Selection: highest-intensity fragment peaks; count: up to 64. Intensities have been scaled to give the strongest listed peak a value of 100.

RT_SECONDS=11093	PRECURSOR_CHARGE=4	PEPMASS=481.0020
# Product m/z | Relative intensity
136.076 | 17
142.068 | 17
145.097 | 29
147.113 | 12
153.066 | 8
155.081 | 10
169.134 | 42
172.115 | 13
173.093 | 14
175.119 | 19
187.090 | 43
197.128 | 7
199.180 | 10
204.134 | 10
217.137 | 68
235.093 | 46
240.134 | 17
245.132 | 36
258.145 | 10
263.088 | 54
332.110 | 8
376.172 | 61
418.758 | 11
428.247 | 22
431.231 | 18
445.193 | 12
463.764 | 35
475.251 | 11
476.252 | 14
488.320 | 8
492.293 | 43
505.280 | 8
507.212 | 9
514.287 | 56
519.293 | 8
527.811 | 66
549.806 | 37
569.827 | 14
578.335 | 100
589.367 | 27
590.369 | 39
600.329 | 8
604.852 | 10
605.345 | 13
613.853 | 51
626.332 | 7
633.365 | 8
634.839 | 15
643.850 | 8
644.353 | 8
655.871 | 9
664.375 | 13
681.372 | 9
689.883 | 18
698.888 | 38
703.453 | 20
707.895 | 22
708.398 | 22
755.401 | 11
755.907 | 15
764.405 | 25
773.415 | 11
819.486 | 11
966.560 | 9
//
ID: MMLMSTATAFYRLTRK
Conf.: very strong, 99%
Lower-ranked matches: none in contention
Calculated monoisotopic mass: 1919.9784 Da | Source protein: Microsomal glutathione S-transferase 1 (MGST1, P10620) | Residues: 27-42 | Organism: Homo sapiens | Precursor neutral mass: 1919.979 Da | Order not fixed by the main ion series: Y11-R15
Explained peaks: y1 = 147.11, y6++ = 418.76, y7++ = 492.29, y8++ = 527.81, y9++ = 578.34, y10++ = 613.85, y11++ = 664.38, y12++ = 707.90, y13++ = 773.42, b2 = 263.09, b3 = 376.17, b4 = 507.21, y6-NH3 = 819.49, y7-NH3 = 966.56, y8-NH3++ = 519.29, y9-NH3++ = 569.83, y10-H2O++ = 604.85, y10-NH3++ = 605.35, y12-H2O++ = 698.89, y13-H2O++ = 764.41, a2 = 235.09, internal TA-CO = 145.10, internal TA-H2O = 155.08, internal TA = 173.09, internal ML-CO = 217.14, internal ML = 245.13, imm(Y) = 136.08, y12++ iso1 = 708.40

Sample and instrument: Sample origin: Homo sapiens. Experimental condition: material: high-grade serous ovarian tumour tissue; clinical group: high-grade serous ovarian cancer. Proteolysis: trypsin. Fragmentation = HCD.